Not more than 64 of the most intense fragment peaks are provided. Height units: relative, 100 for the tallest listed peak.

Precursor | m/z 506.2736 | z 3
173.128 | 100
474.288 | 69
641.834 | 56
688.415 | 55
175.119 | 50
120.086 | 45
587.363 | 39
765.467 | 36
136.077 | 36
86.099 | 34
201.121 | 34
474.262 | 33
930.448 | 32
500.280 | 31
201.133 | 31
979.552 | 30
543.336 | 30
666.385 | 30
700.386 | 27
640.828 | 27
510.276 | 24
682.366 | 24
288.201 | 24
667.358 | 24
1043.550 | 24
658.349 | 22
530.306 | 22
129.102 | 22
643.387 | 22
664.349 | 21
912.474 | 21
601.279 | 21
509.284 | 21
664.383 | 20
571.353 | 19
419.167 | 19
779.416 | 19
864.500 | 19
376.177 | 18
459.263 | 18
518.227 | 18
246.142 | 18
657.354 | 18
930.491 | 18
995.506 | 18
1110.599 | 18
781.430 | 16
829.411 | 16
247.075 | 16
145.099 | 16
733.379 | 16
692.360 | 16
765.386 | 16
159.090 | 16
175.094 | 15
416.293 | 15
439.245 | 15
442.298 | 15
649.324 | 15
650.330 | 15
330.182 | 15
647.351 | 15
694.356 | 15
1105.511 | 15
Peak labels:
175.119  y1 +R
288.201  y2 +L
474.288  y3 +W
587.363  y4 +L
688.415  y5 +T
442.298  b4
571.353  b5 +E
700.386  b6 +E
930.491  b8 +ET
1043.550  b9 +L
682.366  b6-H2O
912.474  b8-H2O
500.280  precursor-H2O^3
86.099  imm(L/I)
159.090  imm(W)
Best hit: KLSLEEETLWLR
Posterior probability: 0.90
Molecular formula: C69H113N17O21 | Calculated mass: 1515.8297 Da | Precursor mass error: -20.2 ppm | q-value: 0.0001 | Protein match: N-alpha-acetyltransferase 25, NatB auxiliary subunit (NAA25, Q14CX7) | Measured neutral mass: 1515.799 Da | Residues whose order the peaks leave open: K1-L4

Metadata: The sample was sourced from Homo sapiens. One-shot shotgun proteome profiling of a human induced pluripotent stem cell line without prefractionation, using a long monolithic silica C18 capillary column and a long gradient. Measurements were made in triplicate to build a customised protein database. Experimental condition: strain: 201B7 induced pluripotent stem cell line (passage 32); material: cell lysate tryptic digest. Proteins were digested with trypsin. Measurements were performed with TripleTOF 5600 as the instrument.